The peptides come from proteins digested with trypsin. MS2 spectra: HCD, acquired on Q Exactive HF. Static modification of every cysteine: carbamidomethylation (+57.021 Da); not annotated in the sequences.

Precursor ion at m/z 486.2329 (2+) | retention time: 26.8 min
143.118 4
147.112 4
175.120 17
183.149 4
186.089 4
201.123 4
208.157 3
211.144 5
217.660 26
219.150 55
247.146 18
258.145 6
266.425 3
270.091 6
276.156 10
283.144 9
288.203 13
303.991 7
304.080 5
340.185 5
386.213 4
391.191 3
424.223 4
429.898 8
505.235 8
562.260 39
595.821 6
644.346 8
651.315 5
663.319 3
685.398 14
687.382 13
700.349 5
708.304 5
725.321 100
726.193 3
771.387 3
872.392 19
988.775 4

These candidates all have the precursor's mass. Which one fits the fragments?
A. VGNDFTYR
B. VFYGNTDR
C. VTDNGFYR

VFYGNTDR, listed as B. Matches among the b and y ions: 2 for A, 7 for B and 3 for C.

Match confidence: 0.99
Marked peaks:
ion	m/z
y_6	725.321
a_2	219.150
y_5	562.260
y_7	872.392
b_2	247.146
y_1	175.120
y_4	505.235
y_6-NH3	708.304
y_3	391.191